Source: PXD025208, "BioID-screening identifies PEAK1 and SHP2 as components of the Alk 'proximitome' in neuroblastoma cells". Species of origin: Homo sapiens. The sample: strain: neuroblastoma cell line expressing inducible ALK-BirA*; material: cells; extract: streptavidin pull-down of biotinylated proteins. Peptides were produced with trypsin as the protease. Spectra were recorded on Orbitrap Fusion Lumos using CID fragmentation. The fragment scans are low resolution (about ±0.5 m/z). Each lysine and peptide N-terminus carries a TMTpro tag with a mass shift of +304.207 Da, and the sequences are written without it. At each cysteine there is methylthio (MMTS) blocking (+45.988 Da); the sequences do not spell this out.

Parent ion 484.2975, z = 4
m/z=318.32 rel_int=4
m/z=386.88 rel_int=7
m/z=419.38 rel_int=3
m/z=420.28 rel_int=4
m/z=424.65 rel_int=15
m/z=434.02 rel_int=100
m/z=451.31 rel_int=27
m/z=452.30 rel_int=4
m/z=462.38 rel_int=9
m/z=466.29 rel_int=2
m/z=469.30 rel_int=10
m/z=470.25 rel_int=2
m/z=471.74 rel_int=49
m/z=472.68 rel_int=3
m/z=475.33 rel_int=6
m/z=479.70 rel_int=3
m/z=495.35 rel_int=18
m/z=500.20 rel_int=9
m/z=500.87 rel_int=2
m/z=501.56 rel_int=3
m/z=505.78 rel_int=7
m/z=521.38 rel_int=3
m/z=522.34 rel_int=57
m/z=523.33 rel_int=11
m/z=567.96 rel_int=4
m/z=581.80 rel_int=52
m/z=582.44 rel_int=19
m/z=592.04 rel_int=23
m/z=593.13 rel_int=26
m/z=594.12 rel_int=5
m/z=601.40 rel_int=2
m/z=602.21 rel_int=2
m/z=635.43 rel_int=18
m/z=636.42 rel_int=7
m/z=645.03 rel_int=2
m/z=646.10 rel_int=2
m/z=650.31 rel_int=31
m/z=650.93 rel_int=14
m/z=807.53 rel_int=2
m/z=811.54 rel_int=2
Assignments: y(1) +K 451.31, y(2) +A 522.34, y(3) +L 635.43, y(3)++ 318.32, y(4)++ +H 386.88, b(1) +D 420.28, b(4)++ +KFY 581.80, b(5)++ +H 650.31, b(5)+++ 434.02, b(6)+++ +L 471.74, b(7)+++ +A 495.35, b(3)++ or y(7)-NH3+++ 500.20, y(1) isotope 452.30, y(2) isotope 523.33, y(3) isotope 636.42
Candidate peptides: {"DKFYHLAK": 0.99}
Precursor mass error: +0.1 ppm; Taxon: Homo sapiens; Measured neutral mass: 1933.161 Da